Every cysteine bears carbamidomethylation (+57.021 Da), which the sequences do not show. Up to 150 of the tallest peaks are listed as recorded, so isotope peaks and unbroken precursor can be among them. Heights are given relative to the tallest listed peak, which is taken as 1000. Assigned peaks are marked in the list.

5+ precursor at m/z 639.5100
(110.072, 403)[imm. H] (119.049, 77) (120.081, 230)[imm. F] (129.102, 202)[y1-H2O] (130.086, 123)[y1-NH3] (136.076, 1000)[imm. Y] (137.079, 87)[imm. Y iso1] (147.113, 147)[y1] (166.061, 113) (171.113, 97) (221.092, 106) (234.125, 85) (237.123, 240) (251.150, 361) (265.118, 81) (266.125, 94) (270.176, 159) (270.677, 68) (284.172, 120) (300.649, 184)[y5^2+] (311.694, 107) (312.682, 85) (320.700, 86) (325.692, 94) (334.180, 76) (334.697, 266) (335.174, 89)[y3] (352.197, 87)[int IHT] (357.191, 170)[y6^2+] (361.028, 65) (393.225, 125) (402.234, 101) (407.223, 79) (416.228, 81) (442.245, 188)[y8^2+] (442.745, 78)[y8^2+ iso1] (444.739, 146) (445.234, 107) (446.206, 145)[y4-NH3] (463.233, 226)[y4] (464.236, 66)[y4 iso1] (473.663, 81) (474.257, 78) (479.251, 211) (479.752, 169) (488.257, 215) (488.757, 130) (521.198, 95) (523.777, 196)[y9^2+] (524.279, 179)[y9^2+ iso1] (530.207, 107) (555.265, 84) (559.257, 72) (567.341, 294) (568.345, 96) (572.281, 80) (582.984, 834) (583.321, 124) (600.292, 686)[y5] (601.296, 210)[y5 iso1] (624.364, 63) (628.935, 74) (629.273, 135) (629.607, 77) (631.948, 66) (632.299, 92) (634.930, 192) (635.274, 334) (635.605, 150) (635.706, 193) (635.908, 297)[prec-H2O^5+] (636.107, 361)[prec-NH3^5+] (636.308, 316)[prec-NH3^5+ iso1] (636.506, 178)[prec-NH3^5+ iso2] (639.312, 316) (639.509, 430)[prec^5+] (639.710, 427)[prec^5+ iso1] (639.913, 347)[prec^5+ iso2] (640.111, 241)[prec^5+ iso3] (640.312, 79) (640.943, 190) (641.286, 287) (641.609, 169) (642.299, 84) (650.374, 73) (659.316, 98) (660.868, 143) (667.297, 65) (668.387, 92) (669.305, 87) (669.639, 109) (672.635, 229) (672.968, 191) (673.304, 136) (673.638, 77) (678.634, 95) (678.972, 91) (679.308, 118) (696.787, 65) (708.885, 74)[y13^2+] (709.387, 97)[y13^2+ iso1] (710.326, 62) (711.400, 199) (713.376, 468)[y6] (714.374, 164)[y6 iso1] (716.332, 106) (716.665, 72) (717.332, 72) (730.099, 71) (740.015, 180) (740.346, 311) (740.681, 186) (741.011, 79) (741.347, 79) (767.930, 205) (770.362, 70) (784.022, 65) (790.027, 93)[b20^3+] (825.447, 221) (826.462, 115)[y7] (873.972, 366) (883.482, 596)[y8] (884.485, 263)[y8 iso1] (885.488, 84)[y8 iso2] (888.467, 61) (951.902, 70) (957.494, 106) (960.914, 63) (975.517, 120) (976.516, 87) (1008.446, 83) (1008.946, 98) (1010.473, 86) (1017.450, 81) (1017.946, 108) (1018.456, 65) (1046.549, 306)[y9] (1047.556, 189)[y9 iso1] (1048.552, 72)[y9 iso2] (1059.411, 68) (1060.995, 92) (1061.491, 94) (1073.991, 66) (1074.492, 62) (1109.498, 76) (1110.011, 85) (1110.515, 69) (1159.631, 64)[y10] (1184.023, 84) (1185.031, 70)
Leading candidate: [Carbamyl]-KIHTYSSPTFCDHCGSLLYGLIHQGMK 90%
Formula: C140H213N39O41S3; Precursor error: +6.0 ppm; Matched intensity: 41%; Backbone bonds with an ion: 10 of 26; Observed mass: 3192.514 Da

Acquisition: Taxon: Homo sapiens. Fragmentation was done with HCD.